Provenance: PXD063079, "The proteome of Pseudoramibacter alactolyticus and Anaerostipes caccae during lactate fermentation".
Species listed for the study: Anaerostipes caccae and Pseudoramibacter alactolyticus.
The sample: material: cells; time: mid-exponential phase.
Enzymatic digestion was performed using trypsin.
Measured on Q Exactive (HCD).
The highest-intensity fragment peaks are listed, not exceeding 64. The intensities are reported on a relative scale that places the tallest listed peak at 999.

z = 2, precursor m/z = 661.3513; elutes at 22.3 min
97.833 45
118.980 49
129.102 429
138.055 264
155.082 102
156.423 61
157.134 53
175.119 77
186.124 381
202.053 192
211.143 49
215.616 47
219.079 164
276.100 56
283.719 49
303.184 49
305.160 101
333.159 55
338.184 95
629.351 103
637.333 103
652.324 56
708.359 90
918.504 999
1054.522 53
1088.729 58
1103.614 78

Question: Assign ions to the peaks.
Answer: y1 (175.119), y2 (338.184), y5 (637.333), y6 (708.359), y8 (918.504), y10 (1103.614), b2 (219.079), b3 (276.100), b2-CH4SO (155.082), parent-CH4SO++ (629.351), internal GK (186.124), internal PL (211.143), internal M[+15.9949]GK (333.159)

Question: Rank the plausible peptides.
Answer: {"AM[+15.9949]GKPLAGLEYR": "very strong"}

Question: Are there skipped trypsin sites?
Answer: It has none.

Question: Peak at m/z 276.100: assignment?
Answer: Ion: b3. m/z: 276.100. Corresponds to the first 3 residues (AMG), charge 1+.

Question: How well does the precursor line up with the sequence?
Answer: m/z calculated: 661.3503. Resulting error: +1.5 ppm.